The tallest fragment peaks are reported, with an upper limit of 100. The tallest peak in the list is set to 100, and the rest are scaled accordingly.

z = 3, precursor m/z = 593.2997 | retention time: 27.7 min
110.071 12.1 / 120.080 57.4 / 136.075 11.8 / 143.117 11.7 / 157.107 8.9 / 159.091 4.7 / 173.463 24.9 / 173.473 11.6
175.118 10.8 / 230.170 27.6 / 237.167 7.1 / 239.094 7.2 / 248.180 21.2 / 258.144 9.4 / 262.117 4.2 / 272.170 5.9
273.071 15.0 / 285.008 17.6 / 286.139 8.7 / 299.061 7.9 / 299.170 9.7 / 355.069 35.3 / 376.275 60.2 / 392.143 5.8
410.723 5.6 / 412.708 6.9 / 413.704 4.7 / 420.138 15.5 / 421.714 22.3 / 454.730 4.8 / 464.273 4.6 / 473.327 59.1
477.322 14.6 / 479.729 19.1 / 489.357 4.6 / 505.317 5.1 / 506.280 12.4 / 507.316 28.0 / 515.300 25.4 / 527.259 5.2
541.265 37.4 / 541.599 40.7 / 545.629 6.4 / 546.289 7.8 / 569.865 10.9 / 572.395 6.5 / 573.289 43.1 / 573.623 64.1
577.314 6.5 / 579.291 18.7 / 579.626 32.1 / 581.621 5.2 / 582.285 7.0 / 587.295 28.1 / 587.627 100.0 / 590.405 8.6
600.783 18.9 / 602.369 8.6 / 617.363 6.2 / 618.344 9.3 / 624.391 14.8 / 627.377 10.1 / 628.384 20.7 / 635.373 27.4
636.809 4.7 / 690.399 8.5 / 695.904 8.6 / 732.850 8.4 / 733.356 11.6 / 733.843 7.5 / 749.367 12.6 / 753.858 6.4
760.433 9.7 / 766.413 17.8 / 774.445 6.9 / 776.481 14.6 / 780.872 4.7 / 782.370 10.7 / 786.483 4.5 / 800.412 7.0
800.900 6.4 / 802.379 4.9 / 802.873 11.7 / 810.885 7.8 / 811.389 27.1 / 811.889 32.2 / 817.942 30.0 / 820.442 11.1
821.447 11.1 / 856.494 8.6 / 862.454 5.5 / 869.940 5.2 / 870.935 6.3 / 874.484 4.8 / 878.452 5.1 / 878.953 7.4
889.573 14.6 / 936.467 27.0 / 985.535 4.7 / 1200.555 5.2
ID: [+229.1629]-FEALMDYAASRPR + a sodium ion in place of a proton (+21.982 Da) (site open)
ID confidence: 0.60
Observed mass: 1776.877 Da
Peak identities:
120.08 imm(F)
136.08 imm(Y)
157.11 y1-H2O
175.12 y1
230.17 cleaved tag
272.17 y2
410.72 y7++
506.28 b2
515.30 y4
577.31 b3
587.30 prec-H2O+++
587.63 prec-NH3+++
636.81 y11++
690.40 b4
753.86 b11++
802.38 b12++
820.44 y7
821.45 b5

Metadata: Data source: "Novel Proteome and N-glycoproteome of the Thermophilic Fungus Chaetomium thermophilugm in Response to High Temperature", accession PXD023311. Sample organism: Thermochaetoides thermophila. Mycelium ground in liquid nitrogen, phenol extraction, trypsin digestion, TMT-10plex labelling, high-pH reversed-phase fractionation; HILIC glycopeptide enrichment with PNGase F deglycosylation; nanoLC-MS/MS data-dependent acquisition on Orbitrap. Digestion protease: trypsin. The mass spectrometer used was Q Exactive Plus, with HCD as the fragmentation method.